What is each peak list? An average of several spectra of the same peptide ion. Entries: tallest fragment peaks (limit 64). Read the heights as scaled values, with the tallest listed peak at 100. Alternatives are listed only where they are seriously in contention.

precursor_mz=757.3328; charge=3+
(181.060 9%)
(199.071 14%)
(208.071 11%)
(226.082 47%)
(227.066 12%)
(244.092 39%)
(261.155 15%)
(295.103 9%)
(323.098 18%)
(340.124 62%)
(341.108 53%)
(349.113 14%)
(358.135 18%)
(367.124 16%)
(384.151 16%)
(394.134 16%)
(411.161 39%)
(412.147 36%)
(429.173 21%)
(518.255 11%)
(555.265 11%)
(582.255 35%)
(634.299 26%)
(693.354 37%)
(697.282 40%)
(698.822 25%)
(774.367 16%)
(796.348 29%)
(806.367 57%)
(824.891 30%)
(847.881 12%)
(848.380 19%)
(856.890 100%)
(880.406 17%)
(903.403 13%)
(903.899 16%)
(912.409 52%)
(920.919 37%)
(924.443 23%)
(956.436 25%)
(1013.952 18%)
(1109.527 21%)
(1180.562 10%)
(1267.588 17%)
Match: ENN[Deamidated]AQTTNESAGQKVDSSM[Oxidation]NK
P(correct): 70%
Not ruled out: ENNAQTTN[Deamidated]ESAGQKVDSSM[Oxidation]NK [20%]; ENNAQ[Deamidated]TTNESAGQKVDSSM[Oxidation]NK [5%]
Positional isomers that this scan does not fully resolve.
Taxon: Escherichia coli
Assigned peaks for the leading candidate:
| m/z | ion |
|---|---|
| 261.155 | y2 |
| 582.255 | y5 |
| 697.282 | y6 |
| 796.348 | y7 |
| 924.443 | y8 |
| 1109.527 | y10 |
| 555.265 | y10 2+ |
| 1180.562 | y11 |
| 1267.588 | y12 |
| 634.299 | y12 2+ |
| 698.822 | y13 2+ |
| 806.367 | y15 2+ |
| 856.890 | y16 2+ |
| 920.919 | y17 2+ |
| 956.436 | y18 2+ |
| 1013.952 | y19 2+ |
| 244.092 | b2 |
| 518.255 | y5-CH4SO |
| 774.367 | y15-CH4SO 2+ |
| 824.891 | y16-CH4SO 2+ |
| 847.881 | y16-H2O 2+ |
| 848.380 | y16-NH3 2+ |
| 912.409 | y17-NH3 2+ |
| 226.082 | b2-H2O |
| 227.066 | b2-NH3 |
| 341.108 | b3-H2O |
| 412.147 | b4-H2O |
| 349.113 | int(SM[Oxidation]N) |
| 429.173 | int(NN[Deamidated]AQ) |

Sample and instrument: The sample comes from Escherichia coli. Fragmentation used: HCD.